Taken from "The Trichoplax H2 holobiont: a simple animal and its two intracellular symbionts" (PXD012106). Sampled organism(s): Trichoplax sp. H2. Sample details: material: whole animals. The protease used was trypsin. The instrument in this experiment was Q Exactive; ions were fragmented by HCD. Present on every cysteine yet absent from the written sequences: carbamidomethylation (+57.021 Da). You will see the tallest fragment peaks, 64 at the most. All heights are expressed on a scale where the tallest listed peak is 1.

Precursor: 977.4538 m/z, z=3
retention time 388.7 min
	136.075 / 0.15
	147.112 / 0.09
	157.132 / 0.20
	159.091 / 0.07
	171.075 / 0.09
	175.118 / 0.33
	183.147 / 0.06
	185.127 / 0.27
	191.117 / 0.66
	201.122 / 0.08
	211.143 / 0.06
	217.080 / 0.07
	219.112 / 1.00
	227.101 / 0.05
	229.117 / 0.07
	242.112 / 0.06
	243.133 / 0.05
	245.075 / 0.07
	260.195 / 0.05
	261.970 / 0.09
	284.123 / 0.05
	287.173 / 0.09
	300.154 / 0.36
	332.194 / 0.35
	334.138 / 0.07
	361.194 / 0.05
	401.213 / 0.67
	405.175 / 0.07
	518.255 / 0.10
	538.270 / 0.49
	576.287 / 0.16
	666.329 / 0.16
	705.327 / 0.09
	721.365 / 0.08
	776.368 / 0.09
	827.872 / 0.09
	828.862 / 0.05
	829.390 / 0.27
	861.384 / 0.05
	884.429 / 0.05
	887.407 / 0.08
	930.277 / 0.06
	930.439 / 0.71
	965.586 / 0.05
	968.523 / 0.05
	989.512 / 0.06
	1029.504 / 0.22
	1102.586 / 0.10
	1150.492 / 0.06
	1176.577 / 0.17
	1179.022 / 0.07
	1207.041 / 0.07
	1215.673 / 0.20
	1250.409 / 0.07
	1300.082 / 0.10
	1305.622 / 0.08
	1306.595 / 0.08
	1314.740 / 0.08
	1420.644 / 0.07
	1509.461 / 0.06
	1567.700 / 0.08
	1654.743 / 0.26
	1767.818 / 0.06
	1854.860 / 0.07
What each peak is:
* 175.12 = y1
* 401.21 = y3
* 538.27 = y4
* 666.33 = y5
* 829.39 = y6
* 930.44 = y7
* 1029.50 = y8
* 1176.58 = y9
* 1305.62 = y10
* 1420.64 = y11
* 1567.70 = y12
* 1654.74 = y13
* 827.87 = y13^2+
* 1767.82 = y14
* 1854.86 = y15
* 1150.49 = y19^2+
* 1207.04 = y20^2+
* 1300.08 = y22^2+
* 219.11 = b2
* 332.19 = b3
* 518.26 = b5
* 191.12 = a2
* 157.13 = int(AL-28)
* 185.13 = int(AL)
* 201.12 = int(SL)
* 217.08 = int(SE)
* 227.10 = int(PE)
* 229.12 = int(DI)
* 245.08 = int(DE)
* 300.15 = int(LAD)
* 136.08 = immonium Y
Possible identities:
* FALADIDNSESLSFDEFVTYQHPER (confidence 99%)
Modified residues: none
Elemental formula: C131H188N32O45
Cleavages seen: 18 of 24
Source protein: Reticulocalbin-3 (TRIADDRAFT_37183, B3RNM3)
Neutral mass: 2929.340 Da